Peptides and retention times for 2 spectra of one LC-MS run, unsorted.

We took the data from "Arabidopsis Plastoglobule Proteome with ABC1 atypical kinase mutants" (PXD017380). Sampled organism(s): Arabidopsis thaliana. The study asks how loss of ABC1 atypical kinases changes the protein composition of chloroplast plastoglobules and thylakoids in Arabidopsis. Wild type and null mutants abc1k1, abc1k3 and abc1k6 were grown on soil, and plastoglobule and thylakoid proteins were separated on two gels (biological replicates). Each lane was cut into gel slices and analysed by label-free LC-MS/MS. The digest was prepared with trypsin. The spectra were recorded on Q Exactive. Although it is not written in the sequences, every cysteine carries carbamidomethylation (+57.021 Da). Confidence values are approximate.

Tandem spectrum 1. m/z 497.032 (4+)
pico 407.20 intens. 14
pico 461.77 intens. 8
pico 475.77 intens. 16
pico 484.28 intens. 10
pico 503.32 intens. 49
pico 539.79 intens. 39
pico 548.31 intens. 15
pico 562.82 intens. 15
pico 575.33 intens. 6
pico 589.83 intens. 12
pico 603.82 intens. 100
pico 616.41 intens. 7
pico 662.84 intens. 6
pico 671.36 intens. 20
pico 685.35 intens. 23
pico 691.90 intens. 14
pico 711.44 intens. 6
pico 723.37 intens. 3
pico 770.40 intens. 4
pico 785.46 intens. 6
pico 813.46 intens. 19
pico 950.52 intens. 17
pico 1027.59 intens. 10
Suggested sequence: SYRPVPLHQQYIGISVK (confidence 99%)
Annotated peaks:
503.32,y5
616.41,y6
691.90,y12^2
407.20,b3
813.46,b7
950.52,b8
475.77,b8^2
539.79,b9^2
603.82,b10^2
685.35,b11^2
770.40,b13^2
Elution time: 31.1 minutes

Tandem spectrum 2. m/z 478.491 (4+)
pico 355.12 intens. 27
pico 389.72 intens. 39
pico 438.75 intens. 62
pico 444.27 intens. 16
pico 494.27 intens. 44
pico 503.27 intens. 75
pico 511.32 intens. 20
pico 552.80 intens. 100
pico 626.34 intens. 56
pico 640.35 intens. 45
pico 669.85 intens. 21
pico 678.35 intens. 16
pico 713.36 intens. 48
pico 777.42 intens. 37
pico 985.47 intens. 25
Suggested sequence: ENELSSFVEVHEAHKR (confidence 99%)
Annotated peaks:
511.32,y4
640.35,y5
777.42,y6
438.75,y7^2
503.27,y8^2
552.80,y9^2
626.34,y10^2
669.85,y11^2
713.36,y12^2
494.27,y8-18^2
355.12,b3-18
Elution time: 29.2 minutes